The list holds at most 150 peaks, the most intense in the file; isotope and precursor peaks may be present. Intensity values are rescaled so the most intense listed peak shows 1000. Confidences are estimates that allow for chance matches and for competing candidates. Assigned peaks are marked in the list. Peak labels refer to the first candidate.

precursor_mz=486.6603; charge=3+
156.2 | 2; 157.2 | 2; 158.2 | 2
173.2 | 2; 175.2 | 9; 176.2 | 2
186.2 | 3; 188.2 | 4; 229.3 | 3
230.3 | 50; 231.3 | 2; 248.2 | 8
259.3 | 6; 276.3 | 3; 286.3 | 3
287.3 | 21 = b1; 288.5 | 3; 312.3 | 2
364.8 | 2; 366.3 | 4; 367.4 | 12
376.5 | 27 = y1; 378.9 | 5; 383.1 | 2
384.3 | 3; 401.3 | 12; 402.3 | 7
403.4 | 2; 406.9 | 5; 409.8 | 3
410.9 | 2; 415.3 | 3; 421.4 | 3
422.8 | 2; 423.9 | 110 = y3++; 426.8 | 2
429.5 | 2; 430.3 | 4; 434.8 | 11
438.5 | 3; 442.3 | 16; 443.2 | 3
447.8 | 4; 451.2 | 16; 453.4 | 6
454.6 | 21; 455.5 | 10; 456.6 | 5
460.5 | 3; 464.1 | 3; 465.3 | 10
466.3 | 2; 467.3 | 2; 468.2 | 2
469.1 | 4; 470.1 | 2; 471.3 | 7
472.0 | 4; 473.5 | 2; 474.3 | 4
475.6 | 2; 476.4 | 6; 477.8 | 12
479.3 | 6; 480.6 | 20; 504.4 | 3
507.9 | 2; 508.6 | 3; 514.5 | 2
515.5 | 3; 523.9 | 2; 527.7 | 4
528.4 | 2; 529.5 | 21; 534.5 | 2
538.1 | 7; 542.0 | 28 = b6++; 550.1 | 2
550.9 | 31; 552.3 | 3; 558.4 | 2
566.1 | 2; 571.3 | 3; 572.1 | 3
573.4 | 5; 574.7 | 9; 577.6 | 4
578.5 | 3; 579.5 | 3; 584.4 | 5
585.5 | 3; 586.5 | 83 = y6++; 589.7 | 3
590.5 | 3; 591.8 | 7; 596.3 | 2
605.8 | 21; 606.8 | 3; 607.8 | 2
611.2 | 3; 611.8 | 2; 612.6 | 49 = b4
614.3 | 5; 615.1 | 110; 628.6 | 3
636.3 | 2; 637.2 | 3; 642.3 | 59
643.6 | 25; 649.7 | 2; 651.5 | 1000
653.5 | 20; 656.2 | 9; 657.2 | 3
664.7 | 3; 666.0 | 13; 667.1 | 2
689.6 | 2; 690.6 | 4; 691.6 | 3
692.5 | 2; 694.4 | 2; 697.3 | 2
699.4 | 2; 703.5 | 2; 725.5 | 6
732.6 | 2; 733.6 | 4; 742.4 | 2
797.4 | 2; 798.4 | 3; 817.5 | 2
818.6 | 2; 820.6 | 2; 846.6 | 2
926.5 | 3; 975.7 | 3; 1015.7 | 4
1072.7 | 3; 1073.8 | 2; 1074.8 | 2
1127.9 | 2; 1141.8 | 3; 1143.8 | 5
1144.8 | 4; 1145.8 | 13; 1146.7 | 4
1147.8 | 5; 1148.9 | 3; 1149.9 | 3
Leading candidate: (+229.16)-GPVEIK(+229.16)K(+229.16) - 98%
Molecular formula: C59[13C]12H123N12[15N]3O16
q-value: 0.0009
Protein match: Thiol-disulfide oxidoreductase ResA (PAPYR_6216, A0ABQ8UIR7)
Protein positions: 138-144
Order not shown by the fragments: P2-E4, I5-K6

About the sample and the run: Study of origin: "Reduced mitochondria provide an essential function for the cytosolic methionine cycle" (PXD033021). This one is from Paratrimastix pyriformis. The sample: material: cells; tmt channels: differential centrifugation subcellular fractions (LOPIT). Protease used: trypsin. Run on Orbitrap Fusion, fragmented with CID. Fragment masses are of low resolution, good to about 0.5 m/z.